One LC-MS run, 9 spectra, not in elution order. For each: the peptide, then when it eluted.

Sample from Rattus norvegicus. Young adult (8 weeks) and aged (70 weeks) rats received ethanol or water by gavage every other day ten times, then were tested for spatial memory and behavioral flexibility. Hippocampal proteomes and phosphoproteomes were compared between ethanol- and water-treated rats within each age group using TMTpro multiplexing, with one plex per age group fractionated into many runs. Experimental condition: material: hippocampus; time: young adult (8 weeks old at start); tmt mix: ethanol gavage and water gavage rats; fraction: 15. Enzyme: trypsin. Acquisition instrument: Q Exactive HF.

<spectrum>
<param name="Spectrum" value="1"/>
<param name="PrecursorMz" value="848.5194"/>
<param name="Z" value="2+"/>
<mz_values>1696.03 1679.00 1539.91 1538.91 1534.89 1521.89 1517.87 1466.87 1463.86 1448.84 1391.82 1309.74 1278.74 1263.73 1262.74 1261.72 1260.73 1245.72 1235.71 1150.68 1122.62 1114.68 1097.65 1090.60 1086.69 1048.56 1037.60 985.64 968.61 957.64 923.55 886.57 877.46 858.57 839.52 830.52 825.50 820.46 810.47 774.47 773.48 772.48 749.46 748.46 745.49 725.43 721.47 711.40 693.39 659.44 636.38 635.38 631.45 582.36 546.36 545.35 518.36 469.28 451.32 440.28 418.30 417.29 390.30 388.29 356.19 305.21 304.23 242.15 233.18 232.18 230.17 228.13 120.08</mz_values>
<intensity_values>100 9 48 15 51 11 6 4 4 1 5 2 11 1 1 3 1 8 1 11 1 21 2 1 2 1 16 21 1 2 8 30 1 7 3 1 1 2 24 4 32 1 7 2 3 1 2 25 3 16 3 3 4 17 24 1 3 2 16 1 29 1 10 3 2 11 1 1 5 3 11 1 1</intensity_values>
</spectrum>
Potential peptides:
1. (tmtpro)-LQLNIVEMK(tmtpro): 0.99
Ions assigned: 1696.03 precursor; 773.48 b4; 886.57 b5; 418.30 b1; 711.40 y3; 810.47 y4; 546.36 b2; 1114.68 b7; 985.64 b6; 582.36 y2; 659.44 b3; 451.32 y1; 1037.60 y6; 305.21 cleaved tag; 1150.68 y7; 1278.74 y8; 390.30 a1; 923.55 y5; 1245.72 b8; 858.57 a5; 631.45 a3; 745.49 a4; 693.39 y3-H2O; 1261.72 y8-NH3; 518.36 a2; 839.52 precursor-H2O²⁺; 1097.65 b7-NH3; 957.64 a6; 1086.69 a7; 356.19 internal QLN; 469.28 internal QLNI; 1260.73 y8-H2O; 228.13 internal LN; 242.15 internal QL; 968.61 b6-NH3
Retention time: 83.8 min

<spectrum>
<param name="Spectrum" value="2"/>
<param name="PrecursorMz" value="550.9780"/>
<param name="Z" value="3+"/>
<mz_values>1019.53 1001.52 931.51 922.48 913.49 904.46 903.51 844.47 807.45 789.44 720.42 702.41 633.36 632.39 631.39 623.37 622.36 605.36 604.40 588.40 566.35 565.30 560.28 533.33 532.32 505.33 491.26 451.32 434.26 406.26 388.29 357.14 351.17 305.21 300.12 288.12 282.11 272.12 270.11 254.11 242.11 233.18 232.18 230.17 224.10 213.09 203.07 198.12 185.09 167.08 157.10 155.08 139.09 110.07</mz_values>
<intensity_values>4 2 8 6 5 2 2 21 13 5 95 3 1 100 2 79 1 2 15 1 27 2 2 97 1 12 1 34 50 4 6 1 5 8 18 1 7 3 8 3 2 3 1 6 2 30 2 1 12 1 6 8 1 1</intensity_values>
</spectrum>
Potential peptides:
1. (tmtpro)-EVVPDSPGDK(tmtpro): 0.99
Ions assigned: 632.39 b3; 533.33 b2; 720.42 y4; 623.37 y3; 434.26 b1; 451.32 y1; 213.09 internal PD; 566.35 y2; 844.47 b5; 300.12 internal PDS; 604.40 a3; 807.45 y5; 505.33 a2; 185.09 internal SP; 931.51 b6; 305.21 cleaved tag; 155.08 internal PG; 270.11 internal PGD; 282.11 internal PDS-H2O; 157.10 internal SP-CO; 922.48 y6; 913.49 b6-H2O; 789.44 y5-H2O; 406.26 a1; 1019.53 y7; 702.41 y4-H2O; 903.51 a6; 605.36 y3-H2O; 203.07 internal DS; 1001.52 y7-H2O; 242.11 internal SPG; 904.46 y6-H2O; 224.10 internal SPG-H2O; 357.14 internal DSPG; 167.08 internal SP-H2O
Retention time: 47.0 min

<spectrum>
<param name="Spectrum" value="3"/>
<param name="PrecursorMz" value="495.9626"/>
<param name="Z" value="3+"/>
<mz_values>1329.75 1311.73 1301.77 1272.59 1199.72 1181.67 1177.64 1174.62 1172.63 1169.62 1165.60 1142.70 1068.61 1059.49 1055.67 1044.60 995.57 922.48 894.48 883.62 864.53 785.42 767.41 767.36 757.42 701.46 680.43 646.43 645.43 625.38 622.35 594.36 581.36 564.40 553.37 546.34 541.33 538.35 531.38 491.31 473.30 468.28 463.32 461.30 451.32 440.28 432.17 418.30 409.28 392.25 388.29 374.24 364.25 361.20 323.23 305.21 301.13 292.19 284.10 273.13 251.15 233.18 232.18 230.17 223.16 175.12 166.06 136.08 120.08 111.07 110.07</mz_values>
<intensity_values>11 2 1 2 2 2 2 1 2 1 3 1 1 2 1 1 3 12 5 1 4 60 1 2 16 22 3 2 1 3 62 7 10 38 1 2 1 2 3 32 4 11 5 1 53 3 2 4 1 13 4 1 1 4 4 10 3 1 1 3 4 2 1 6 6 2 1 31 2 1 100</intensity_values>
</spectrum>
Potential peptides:
1. (tmtpro)-SVMYHIK(tmtpro): 0.99
Ions assigned: 110.07 imm(H); 622.35 b3; 785.42 b4; 451.32 y1; 564.40 y2; 491.31 b2; 136.08 imm(Y); 701.46 y3; 757.42 a4; 392.25 b1; 922.48 b5; 305.21 cleaved tag; 594.36 a3; 223.16 internal HI-CO; 894.48 a5; 463.32 a2; 251.15 internal HI; 864.53 y4; 473.30 b2-H2O; 301.13 internal YH; 995.57 y5; 273.13 internal YH-CO; 432.17 internal MYH; 364.25 a1; 767.41 b4-H2O
Retention time: 44.8 min

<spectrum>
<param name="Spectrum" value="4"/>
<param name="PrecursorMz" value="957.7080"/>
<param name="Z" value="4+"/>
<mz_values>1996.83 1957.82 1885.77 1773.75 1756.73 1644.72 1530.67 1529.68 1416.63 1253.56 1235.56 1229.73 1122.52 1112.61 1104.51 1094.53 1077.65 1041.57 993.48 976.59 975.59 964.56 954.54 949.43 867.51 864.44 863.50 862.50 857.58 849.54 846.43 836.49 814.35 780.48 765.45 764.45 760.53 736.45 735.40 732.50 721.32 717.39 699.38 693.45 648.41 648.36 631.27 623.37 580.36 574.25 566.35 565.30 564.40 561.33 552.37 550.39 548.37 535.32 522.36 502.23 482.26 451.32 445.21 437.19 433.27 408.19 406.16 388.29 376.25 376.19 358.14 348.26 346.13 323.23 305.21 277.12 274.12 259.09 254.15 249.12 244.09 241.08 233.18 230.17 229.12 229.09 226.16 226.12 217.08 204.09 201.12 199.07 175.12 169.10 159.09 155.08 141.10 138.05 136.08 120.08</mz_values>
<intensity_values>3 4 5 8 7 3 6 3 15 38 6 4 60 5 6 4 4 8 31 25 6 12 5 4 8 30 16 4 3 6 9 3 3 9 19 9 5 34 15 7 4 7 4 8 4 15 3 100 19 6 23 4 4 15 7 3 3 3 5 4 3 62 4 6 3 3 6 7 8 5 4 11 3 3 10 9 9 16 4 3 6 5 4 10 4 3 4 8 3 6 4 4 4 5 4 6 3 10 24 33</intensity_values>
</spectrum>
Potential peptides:
1. (tmtpro)-AGQSSEEEMYNNEEAGPAFEEFLDLLGDK(tmtpro): 0.99
Ions assigned: 623.37 y3; 451.32 y1; 1122.52 b8; 1253.56 b9; 736.45 y4; 120.08 imm(F); 993.48 b7; 864.44 b6; 136.08 imm(Y); 566.35 y2; 259.09 internal EE; 648.36 b4; 561.33 b3; 735.40 b5; 1416.63 b10; 964.56 y6; 348.26 a1; 305.21 cleaved tag; 846.43 b6-H2O; 277.12 internal FE; 226.12 internal AGP; 376.25 b1; 1773.75 b13; 1756.73 b13-NH3; 717.39 b5-H2O; 406.16 internal FEE; 849.54 y5; 1530.67 b11; 155.08 internal GP; 574.25 internal PAFEE; 244.09 internal NE; 1235.56 b9-H2O; 1104.51 b8-H2O; 376.19 internal FLD; 169.10 internal PA; 1885.77 b14-NH3; 241.08 internal EE-H2O; 445.21 internal PAFE; 1094.53 a8; 229.12 internal LD; 721.32 internal PAFEEF; 199.07 internal SE-H2O; 1077.65 y7; 358.14 internal NNE; 201.12 internal LD-CO; 249.12 internal FE-CO; 433.27 b2; 1644.72 b12; 229.09 internal NN; 346.13 internal SEE; 217.08 internal SE; 141.10 internal PA-CO
Retention time: 105.4 min

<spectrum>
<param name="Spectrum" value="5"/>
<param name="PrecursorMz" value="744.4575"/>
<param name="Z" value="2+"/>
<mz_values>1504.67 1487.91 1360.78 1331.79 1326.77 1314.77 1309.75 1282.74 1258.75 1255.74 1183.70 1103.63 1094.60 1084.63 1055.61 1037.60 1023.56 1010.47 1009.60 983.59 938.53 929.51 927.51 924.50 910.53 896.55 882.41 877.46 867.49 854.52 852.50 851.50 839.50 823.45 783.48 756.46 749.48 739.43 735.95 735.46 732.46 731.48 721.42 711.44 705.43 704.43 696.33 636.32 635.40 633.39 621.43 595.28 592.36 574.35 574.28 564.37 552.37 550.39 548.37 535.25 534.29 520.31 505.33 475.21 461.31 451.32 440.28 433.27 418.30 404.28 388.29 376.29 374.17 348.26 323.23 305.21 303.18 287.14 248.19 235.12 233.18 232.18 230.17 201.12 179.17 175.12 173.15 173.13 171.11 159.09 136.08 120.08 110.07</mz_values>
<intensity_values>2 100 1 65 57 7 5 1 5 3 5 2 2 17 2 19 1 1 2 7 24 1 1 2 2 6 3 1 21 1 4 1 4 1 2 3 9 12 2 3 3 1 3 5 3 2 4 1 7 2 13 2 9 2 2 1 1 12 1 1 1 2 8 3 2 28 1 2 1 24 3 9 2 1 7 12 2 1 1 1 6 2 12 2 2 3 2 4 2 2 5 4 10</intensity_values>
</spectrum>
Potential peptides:
1. (tmtpro)-VTSFQAVK(tmtpro): 0.99
Ions assigned: 1487.91 precursor; 451.32 y1; 404.28 b1; 938.53 b6; 867.49 b5; 1037.60 b7; 1084.63 y7; 621.43 y3; 305.21 cleaved tag; 550.39 y2; 739.43 b4; 376.29 a1; 592.36 b3; 749.48 y4; 505.33 b2; 983.59 y6; 896.55 y5; 711.44 a4; 120.08 imm(F); 839.50 a5; 732.46 y4-NH3; 721.42 b4-H2O; 735.46 precursor-H2O²⁺; 574.35 b3-H2O; 1009.60 a7; 910.53 a6; 735.95 precursor-NH3²⁺; 731.48 y4-H2O; 564.37 a3
Retention time: 58.3 min

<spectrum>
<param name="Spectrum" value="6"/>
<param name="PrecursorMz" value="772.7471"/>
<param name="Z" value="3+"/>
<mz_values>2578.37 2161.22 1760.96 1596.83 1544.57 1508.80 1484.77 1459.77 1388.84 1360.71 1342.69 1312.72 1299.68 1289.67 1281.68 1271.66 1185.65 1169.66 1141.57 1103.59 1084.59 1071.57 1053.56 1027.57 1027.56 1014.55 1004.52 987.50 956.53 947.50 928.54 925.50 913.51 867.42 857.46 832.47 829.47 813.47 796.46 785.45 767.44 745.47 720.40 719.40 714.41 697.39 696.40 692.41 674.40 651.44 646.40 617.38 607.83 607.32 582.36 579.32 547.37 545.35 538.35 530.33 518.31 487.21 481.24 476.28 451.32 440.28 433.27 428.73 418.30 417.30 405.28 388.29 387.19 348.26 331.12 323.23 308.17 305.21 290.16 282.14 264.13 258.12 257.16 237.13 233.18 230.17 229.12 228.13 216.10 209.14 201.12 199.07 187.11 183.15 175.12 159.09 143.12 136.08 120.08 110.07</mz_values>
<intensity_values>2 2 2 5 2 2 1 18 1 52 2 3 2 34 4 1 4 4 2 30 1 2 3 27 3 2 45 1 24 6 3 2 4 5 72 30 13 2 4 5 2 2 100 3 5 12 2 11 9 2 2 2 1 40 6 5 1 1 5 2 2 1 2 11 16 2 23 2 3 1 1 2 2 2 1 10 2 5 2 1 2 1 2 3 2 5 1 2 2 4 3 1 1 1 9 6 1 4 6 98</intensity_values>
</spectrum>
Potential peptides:
1. (tmtpro)-GNMLHVAWVGDSQVMLVR: 0.99
Ions assigned: 720.40 b4; 110.07 imm(H); 857.46 b5; 1360.71 y12; 1004.52 y9; 607.32 b3; 1289.67 y11; 832.47 y7; 1103.59 y10; 1027.57 b7; 956.53 b6; 1459.77 y13; 829.47 a5; 476.28 b2; 692.41 a4; 175.12 y1; 159.09 imm(W); 947.50 y8; 305.21 cleaved tag; 579.32 a3; 1596.83 y14; 209.14 internal HV-CO; 1312.72 b9; 928.54 a6; 237.13 internal HV; 257.16 y2-NH3; 1342.69 y12-H2O; 1071.57 b17²⁺; 308.17 internal HVA; 518.31 y4; 617.38 y5; 216.10 internal SQ; 228.13 internal QV; 1271.66 y11-H2O; 987.50 y9-NH3; 258.12 internal AW; 331.12 internal DSQ; 1484.77 b11
Retention time: 79.7 min

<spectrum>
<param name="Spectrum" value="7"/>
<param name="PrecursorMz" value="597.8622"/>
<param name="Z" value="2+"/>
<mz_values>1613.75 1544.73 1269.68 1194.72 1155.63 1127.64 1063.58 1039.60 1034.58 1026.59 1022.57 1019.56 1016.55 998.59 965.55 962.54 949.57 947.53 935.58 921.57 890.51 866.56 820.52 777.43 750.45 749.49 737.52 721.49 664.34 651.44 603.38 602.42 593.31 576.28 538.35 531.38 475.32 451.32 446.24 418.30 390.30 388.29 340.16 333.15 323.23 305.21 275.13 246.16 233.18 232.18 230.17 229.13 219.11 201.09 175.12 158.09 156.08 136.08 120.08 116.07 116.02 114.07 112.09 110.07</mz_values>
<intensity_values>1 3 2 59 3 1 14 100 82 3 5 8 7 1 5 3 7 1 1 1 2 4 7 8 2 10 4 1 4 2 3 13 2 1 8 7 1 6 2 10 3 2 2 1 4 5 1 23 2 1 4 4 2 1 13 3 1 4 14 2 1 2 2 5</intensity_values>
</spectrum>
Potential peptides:
1. (tmtpro)-LLAFAEAR: 0.99
Ions assigned: 1194.72 precursor; 246.16 y2; 120.08 imm(F); 602.42 b3; 175.12 y1; 749.49 b4; 418.30 b1; 777.43 y7; 949.57 b6; 820.52 b5; 531.38 b2; 305.21 cleaved tag; 229.13 y2-NH3; 664.34 y6; 158.09 y1-NH3; 390.30 a1; 593.31 y5; 112.09 imm(R-NH3); 446.24 y4; 721.49 a4; 576.28 y5-NH3; 921.57 a6
Retention time: 74.1 min

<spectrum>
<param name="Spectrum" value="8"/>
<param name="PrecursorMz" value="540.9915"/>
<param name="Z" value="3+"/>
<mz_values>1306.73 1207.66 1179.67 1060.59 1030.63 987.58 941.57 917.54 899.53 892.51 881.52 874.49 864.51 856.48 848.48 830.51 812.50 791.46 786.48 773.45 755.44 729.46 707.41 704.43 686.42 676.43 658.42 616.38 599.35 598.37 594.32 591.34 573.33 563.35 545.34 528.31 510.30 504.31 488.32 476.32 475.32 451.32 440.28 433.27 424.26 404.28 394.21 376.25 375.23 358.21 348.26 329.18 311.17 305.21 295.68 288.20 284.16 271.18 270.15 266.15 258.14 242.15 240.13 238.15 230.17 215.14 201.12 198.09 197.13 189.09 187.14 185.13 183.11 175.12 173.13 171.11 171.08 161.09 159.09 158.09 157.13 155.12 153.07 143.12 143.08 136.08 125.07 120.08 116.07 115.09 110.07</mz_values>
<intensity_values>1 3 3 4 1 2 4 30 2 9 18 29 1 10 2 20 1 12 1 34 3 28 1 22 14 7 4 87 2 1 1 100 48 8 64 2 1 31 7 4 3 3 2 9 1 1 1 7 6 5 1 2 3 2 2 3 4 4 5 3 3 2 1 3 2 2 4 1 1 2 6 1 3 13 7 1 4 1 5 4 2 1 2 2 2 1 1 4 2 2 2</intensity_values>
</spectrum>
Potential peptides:
1. (tmtpro)-AGASISTLAGLSLR: 0.99
Ions assigned: 591.34 b4; 616.38 y6; 545.34 y5; 573.33 b4-H2O; 773.45 b6-H2O; 504.31 b3; 917.54 y9; 874.49 b7-H2O; 729.46 y7; 704.43 b5; 830.51 y8; 686.42 b5-H2O; 175.12 y1; 791.46 b6; 433.27 b2; 892.51 b7; 563.35 a4; 173.13 internal SI-CO; 488.32 y4; 676.43 a5; 376.25 b1; 375.23 y3; 187.14 internal TL-CO; 358.21 y3-NH3; 201.12 internal SI; 171.08 internal ST-H2O; 476.32 a3; 271.18 y2-NH3; 158.09 y1-NH3; 288.20 y2; 258.14 internal GLS; 183.11 internal SI-H2O; 899.53 y9-H2O; 599.35 y6-NH3; 305.21 cleaved tag; 215.14 internal TL; 528.31 y5-NH3; 242.15 internal LAG; 157.13 internal LA-CO; 329.18 internal GASI; 189.09 internal ST; 143.12 internal GL-CO; 987.58 b8-H2O; 864.51 a7; 161.09 internal ST-CO; 598.37 y6-H2O; 185.13 internal LA; 348.26 a1; 240.13 internal GLS-H2O; 171.11 internal GL; 812.50 y8-H2O; 1030.63 y10; 197.13 internal TL-H2O
Retention time: 79.8 min

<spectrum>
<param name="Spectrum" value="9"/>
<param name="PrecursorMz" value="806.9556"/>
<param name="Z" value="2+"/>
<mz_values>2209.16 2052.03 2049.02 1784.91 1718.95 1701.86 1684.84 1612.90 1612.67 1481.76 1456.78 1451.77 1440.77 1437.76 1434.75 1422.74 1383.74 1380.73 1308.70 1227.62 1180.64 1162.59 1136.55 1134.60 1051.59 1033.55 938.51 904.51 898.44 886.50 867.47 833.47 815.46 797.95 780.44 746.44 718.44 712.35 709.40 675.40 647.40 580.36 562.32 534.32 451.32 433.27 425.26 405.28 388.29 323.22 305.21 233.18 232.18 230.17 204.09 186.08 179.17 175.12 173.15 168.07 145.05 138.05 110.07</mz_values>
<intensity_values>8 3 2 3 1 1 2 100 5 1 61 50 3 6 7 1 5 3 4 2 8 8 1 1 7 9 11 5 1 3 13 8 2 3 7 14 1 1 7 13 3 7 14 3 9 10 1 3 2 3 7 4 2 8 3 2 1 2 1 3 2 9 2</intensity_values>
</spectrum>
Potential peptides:
1. (tmtpro)-QELASAEEK(tmtpro): 0.99
Ions assigned: 1612.90 precursor; 746.44 b4; 562.32 b2; 867.47 y5; 675.40 b3; 938.51 y6; 433.27 b1; 1033.55 b7; 451.32 y1; 1162.59 b8; 1180.64 y8; 833.47 b5; 709.40 y3; 780.44 y4; 580.36 y2; 305.21 cleaved tag; 1051.59 y7; 904.51 b6; 797.95 precursor-H2O²⁺; 886.50 b6-H2O; 534.32 a2; 647.40 a3; 405.28 a1; 815.46 b5-H2O; 718.44 a4; 1134.60 a8
Retention time: 40.9 min